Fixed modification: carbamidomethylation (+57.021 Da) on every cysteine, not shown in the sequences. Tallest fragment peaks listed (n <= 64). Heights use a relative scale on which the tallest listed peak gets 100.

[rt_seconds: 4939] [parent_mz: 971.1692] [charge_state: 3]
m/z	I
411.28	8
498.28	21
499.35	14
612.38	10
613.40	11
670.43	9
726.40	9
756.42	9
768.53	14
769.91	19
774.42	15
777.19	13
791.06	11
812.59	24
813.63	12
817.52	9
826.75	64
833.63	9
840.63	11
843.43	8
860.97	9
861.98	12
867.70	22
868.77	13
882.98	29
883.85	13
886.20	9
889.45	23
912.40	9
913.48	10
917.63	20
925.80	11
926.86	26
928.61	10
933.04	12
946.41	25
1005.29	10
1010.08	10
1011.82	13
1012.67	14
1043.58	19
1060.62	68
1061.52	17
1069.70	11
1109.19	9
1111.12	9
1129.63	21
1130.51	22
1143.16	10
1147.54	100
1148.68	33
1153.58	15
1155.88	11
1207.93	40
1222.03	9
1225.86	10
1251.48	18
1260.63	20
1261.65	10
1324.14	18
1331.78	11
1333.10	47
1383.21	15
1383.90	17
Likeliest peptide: KQEIIK[+27.9949]VTEQLIEAISNGDFESYTK
ID confidence: 65%
Other possibilities: [+27.9949]-KQEIIKVTEQLIEAISNGDFESYTK [15%]
Assigned peaks (top candidate): y3 at 411.28; y4 at 498.28; y6 at 774.42; y7 at 889.45; y8 at 946.41; y9 at 1060.62; y10 at 1147.54; y11 at 1260.63; y12 at 1331.78; b5 at 612.38; b6 at 768.53; b7 at 867.70; b10 at 1225.86; b10++ at 613.40; b12++ at 726.40; b13++ at 791.06; b14++ at 826.75; b16++ at 926.86; b20++ at 1143.16; b21++ at 1207.93; b22++ at 1251.48; b23++ at 1333.10; y6-H2O at 756.42; y10-NH3 at 1130.51; b14-H2O++ at 817.52; b16-H2O++ at 917.63; b19++ or a9 at 1069.70; b24++ or y24-H2O++ at 1383.21; b7 isotope at 868.77; y9 isotope at 1061.52; y10 isotope at 1148.68; y11 isotope at 1261.65

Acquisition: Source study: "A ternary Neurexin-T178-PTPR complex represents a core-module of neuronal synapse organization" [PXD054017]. Species listed for the study: Mus musculus and Rattus norvegicus. Recorded for this sample: material: brain membrane fraction; treatment: affinity purification with anti-RTN4R; method: Orbitrap Elite, CID top10. Cleavage enzyme: trypsin. Fragment masses are of low resolution, good to about 0.5 m/z.